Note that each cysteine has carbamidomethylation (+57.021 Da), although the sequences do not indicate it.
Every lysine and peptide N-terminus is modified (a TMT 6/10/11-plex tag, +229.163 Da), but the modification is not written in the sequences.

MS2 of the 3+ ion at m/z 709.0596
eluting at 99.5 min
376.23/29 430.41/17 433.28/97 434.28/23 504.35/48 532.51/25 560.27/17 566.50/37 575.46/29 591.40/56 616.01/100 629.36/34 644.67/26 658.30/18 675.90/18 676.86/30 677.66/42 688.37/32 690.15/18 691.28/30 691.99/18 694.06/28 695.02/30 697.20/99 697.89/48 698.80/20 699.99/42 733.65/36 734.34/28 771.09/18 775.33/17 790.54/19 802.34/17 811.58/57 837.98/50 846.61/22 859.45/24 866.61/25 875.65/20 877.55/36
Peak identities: 376.23 = y1 +K, 433.28 = y2 +G, 504.35 = y3 +A, 591.40 = y4 +S, 877.55 = y7 +GTQ, 532.51 = y9²⁺ +SV, 629.36 = b5, 575.46 = b10²⁺, 811.58 = b15²⁺, 875.65 = b17²⁺ +AG, 859.45 = y7-H2O, 566.50 = b10-H2O²⁺, 616.01 = b11-H2O²⁺, 695.02 = b13-H2O²⁺, 837.98 = b16-H2O²⁺, 866.61 = b17-H2O²⁺, 434.28 = y2 13C
Hits: {"TGAAVFGTQSVGTQSAGK": 0.90}
Share of listed intensity explained: 52% | Cleavages seen: 8 of 17 | Observed mass: 2124.157 Da

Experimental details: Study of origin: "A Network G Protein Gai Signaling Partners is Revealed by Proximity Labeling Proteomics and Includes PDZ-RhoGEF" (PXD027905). The sample under study is from Homo sapiens. Enzyme used for proteolysis: trypsin. Instrument and fragmentation method: Orbitrap Fusion, CID. Fragments were measured at unit resolution, so match them within 0.5 m/z.